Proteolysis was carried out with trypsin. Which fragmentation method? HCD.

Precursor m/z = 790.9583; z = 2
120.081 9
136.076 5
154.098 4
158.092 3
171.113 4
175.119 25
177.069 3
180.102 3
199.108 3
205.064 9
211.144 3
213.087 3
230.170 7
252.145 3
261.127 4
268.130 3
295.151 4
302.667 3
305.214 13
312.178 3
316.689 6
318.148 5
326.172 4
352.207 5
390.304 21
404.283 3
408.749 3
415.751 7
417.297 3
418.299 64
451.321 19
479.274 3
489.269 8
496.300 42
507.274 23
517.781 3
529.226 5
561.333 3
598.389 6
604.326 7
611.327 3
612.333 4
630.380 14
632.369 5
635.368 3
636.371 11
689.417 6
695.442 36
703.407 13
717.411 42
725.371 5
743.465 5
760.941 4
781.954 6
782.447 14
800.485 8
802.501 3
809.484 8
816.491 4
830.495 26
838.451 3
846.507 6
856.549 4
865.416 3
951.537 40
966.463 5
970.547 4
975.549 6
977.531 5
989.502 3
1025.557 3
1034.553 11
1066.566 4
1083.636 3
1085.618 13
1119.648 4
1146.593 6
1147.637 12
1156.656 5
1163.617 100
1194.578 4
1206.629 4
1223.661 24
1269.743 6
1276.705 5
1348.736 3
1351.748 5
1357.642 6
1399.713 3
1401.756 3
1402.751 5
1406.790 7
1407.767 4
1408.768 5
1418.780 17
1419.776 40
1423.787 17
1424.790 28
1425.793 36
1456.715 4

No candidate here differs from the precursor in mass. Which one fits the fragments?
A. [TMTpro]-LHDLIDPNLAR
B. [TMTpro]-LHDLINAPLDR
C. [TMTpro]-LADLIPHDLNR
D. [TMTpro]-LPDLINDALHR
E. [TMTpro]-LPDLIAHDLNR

Candidate D. Matched b and y fragment ions: 4 for A, 4 for B, 4 for C, 17 for D and 11 for E.

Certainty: 99%
Ion assignments:
y1-NH3	158.092
y1	175.119
y2-NH3	295.151
tag ion	305.214
y2	312.178
internal-PDL	326.172
a1	390.304
b1	418.299
y4-NH3	479.274
y4	496.300
y5	611.327
b3	630.380
y6	725.371
b4	743.465
parent-H2O^2+	781.954
parent-NH3^2+	782.447
y7	838.451
b5	856.549
y8	951.537
y9	1066.566
b7	1085.618
y10-NH3	1146.593
b8	1156.656
y10	1163.617
b9	1269.743
b10	1406.790